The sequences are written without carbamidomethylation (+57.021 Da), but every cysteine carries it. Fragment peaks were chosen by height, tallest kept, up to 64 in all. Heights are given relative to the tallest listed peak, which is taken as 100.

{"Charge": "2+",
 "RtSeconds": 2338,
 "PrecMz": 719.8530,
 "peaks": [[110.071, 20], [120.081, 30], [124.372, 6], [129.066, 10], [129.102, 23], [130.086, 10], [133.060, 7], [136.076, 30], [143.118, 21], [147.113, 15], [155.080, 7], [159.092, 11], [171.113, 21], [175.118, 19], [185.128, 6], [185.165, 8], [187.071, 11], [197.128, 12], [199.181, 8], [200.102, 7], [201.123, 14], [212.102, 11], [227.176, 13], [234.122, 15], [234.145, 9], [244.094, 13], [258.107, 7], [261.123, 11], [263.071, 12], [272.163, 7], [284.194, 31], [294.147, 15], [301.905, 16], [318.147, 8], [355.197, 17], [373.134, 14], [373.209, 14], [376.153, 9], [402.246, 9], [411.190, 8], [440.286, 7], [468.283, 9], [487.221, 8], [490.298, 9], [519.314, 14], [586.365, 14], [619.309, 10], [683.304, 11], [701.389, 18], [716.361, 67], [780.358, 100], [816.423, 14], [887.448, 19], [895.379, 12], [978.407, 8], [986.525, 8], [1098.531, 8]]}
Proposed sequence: GLILM[+15.9949]DPPYEM[+15.9949]K
Confidence: 99%
Modifications: oxidation on M5 and oxidation on M11
Elemental formula: C64H103N13O20S2
Intensity explained: 43%
Bond coverage: 7 of 11
Measured neutral mass: 1437.691 Da
Peak annotations: {"y1": 147.11, "y2": 294.15, "y5": 683.30, "y6": 780.36, "y7": 895.38, "b2": 171.11, "b3": 284.19, "y1-H2O": 129.10, "y1-NH3": 130.09, "y5-CH4SO": 619.31, "y6-CH4SO": 716.36, "a2": 143.12, "int(LM[+15.9949]D)": 376.15, "Imm-Y": 136.08}

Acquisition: The protease here was trypsin. Note that the data were acquired on Q Exactive with HCD fragmentation.